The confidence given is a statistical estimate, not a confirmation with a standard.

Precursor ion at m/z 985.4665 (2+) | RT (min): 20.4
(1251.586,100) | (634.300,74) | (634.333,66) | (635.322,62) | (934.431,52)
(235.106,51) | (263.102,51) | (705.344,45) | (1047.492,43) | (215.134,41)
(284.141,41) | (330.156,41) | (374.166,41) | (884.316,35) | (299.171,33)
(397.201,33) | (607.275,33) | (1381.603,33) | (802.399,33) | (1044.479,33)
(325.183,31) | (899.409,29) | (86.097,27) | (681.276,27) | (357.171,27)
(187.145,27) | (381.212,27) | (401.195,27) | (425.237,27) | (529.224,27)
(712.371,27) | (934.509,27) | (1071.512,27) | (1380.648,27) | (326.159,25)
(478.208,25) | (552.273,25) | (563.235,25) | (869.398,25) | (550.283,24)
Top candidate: LTIDFEGFIDNAPFEGGK
Match confidence: good, 90%
Molecular formula: C91H132N20O29
Calculated monoisotopic mass: 1968.9469 Da
Bond coverage: 7 of 17
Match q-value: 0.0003
Observed mass: 1968.918 Da
Fragment annotation:
(1251.586,100) (y12) | (634.300,74) (y6) | (634.333,66) (?) | (635.322,62) (?) | (934.431,52) (y9)
(235.106,51) (?) | (263.102,51) (?) | (705.344,45) (y7) | (1047.492,43) (y10) | (215.134,41) (b2)
(284.141,41) (?) | (330.156,41) (?) | (374.166,41) (internal PFE) | (884.316,35) (?) | (299.171,33) (?)
(397.201,33) (?) | (607.275,33) (?) | (1381.603,33) (?) | (802.399,33) (?) | (1044.479,33) (?)
(325.183,31) (?) | (899.409,29) (?) | (86.097,27) (imm(L/I)) | (681.276,27) (?) | (357.171,27) (?)
(187.145,27) (a2) | (381.212,27) (?) | (401.195,27) (?) | (425.237,27) (b4-H2O) | (529.224,27) (?)
(712.371,27) (?) | (934.509,27) (?) | (1071.512,27) (?) | (1380.648,27) (y13) | (326.159,25) (?)
(478.208,25) (?) | (552.273,25) (?) | (563.235,25) (?) | (869.398,25) (y16-H2O++) | (550.283,24) (?)

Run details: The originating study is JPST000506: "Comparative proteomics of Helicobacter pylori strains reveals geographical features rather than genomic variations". Conditions of this sample: organism: Helicobacter pylori. Proteins were cut into peptides with trypsin.